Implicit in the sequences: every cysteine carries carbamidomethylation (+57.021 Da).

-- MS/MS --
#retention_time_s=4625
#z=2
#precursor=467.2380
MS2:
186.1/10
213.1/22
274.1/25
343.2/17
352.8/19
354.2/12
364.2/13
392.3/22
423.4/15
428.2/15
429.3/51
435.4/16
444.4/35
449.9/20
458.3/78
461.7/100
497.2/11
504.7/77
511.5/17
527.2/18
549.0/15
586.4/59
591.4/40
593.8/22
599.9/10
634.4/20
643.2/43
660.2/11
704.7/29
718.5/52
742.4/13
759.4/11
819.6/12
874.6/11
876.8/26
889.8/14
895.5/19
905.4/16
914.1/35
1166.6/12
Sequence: NDLM[+15.9949]GLVR
Assignment confidence: high
Formula: C38H68N12O13S
Calculated mass: 932.4750 Da
Explained intensity: 27%
Bonds covered: 6 of 7
Protein match: AprA (aprA, A6YCU1)
Measured neutral mass: 932.461 Da
Order not fixed by the main ion series: G5-L6
Fragment annotation:
213.1 → b(2)-NH3
274.1 → y(2)
343.2 → b(3)
352.8 → y(6)++
444.4 → y(4)
458.3 → precursor-H2O++
591.4 → y(5)
660.2 → b(6)
742.4 → b(7)-NH3
759.4 → b(7)
819.6 → y(7)

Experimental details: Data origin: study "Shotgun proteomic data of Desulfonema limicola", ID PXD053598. The sample was obtained from Desulfonema limicola str. Jadebusen. Cell pellets lysed in urea/thiourea buffer, reduced, alkylated, trypsin in-solution digest; 1 µg peptides on nanoRSLC trap plus 25 cm C18 column, 240-min gradient, captive spray ESI positive, amaZon speed ETD ion trap, top-20 MS/MS. Recorded for this sample: strain: Jadebusen; material: cells; extract: whole-cell urea/thiourea lysate, tryptic in-solution digest (shotgun). Enzymatic digestion was performed using trypsin. Instrument | Bruker Daltonics amaZon series. MS2 resolution: low (0.5 m/z tolerance).